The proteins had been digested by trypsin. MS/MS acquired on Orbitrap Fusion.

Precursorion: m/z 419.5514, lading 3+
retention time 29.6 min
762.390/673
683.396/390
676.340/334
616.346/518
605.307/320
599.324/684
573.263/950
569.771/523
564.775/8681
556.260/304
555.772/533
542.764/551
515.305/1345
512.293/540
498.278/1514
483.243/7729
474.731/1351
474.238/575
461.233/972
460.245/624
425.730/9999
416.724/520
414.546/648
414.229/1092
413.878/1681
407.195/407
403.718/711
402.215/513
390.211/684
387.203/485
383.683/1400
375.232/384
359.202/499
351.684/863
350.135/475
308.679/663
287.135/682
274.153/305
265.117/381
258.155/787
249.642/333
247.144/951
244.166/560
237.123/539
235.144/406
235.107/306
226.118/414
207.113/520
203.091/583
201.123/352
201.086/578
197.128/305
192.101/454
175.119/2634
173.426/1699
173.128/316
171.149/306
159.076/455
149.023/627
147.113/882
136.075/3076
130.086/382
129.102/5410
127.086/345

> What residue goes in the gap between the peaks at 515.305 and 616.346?
A gap of 101.041 fits threonine (T), residue mass 101.048.

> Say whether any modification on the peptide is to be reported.
Yes, record deamidation on N3.

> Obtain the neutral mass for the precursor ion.
Mass (neutral) 1255.632 Da, computed as (m/z − 1.00728) × 3.

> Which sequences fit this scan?
  KYN[Deamidated]AYTPSRR (prob. 0.99)

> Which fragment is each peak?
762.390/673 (y6-NH3)
683.396/390 (?)
676.340/334 (?)
616.346/518 (y5)
605.307/320 (?)
599.324/684 (y5-NH3)
573.263/950 (?)
569.771/523 (?)
564.775/8681 (y9 2+)
556.260/304 (y9-NH3 2+)
555.772/533 (y9-H2O 2+)
542.764/551 (?)
515.305/1345 (y4)
512.293/540 (?)
498.278/1514 (y4-NH3)
483.243/7729 (y8 2+)
474.731/1351 (y8-NH3 2+)
474.238/575 (y8-H2O 2+)
461.233/972 (?)
460.245/624 (?)
425.730/9999 (y7 2+)
416.724/520 (y7-H2O 2+)
414.546/648 (?)
414.229/1092 (?)
413.878/1681 (precursor-NH3 3+)
407.195/407 (b3)
403.718/711 (?)
402.215/513 (?)
390.211/684 (y6 2+)
387.203/485 (?)
383.683/1400 (?)
375.232/384 (?)
359.202/499 (?)
351.684/863 (?)
350.135/475 (int(YN[Deamidated]A))
308.679/663 (y5 2+)
287.135/682 (?)
274.153/305 (b2-H2O)
265.117/381 (int(YT))
258.155/787 (y4 2+)
249.642/333 (y4-NH3 2+)
247.144/951 (?)
244.166/560 (?)
237.123/539 (int(YT-CO))
235.144/406 (?)
235.107/306 (int(AY))
226.118/414 (?)
207.113/520 (int(AY-CO))
203.091/583 (?)
201.123/352 (?)
201.086/578 (?)
197.128/305 (?)
192.101/454 (?)
175.119/2634 (y1)
173.426/1699 (?)
173.128/316 (?)
171.149/306 (?)
159.076/455 (?)
149.023/627 (?)
147.113/882 (?)
136.075/3076 (imm. Y)
130.086/382 (?)
129.102/5410 (?)
127.086/345 (?)

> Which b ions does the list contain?
b3.

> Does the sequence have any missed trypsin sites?
2, after K1 and R9.

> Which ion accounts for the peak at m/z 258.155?
mz=258.155; ion=y4 2+; description=the last 4 residues (PSRR), charge 2+